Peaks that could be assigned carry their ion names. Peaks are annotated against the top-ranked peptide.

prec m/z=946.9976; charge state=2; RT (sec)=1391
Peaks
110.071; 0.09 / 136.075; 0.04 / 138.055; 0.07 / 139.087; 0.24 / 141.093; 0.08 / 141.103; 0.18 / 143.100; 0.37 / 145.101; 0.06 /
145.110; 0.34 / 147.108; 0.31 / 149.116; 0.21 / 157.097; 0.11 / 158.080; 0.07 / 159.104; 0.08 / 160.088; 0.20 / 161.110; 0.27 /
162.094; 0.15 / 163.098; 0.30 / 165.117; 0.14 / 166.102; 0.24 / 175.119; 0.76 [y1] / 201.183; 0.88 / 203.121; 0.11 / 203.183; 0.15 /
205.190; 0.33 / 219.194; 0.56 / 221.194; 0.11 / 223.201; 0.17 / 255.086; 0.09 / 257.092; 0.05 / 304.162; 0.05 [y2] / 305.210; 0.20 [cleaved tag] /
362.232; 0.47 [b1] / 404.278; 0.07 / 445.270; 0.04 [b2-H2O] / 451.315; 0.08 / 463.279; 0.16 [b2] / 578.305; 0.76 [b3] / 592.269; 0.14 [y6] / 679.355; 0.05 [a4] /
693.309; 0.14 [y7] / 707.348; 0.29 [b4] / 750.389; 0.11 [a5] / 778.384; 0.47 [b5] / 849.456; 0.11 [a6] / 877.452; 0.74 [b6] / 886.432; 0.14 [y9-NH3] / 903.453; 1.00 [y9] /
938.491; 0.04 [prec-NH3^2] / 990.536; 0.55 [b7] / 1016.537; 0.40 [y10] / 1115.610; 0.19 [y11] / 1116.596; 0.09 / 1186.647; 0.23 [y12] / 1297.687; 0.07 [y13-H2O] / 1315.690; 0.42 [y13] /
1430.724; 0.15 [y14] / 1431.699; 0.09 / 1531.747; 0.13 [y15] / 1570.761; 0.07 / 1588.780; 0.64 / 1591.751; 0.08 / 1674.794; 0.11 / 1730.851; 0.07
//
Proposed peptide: [iTRAQ8plex]-GTDEAVLPLTGGSSER
Estimated confidence: high
Mods: an iTRAQ 8-plex tag on the N-terminus; Formula: C72[13C]7H133N22[15N]O30; Theoretical neutral mass: 1891.9794 Da; Matched intensity: 52%; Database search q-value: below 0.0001; Neutral mass: 1891.981 Da; Order taken from the database: P8-L9, G11-S14

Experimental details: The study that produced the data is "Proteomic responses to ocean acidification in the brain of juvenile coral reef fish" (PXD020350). The sample originates from Acanthochromis polyacanthus. Sample details: material: whole brain; time: juvenile, 5 weeks old; extract: protein, tryptic peptides, SCX fractionated; mixed channels: control and elevated CO2 (short-term, long-term, inter-generational) for sensitive and tolerant parental phenotypes. Digested with trypsin. The peptides were measured on Q Exactive HF.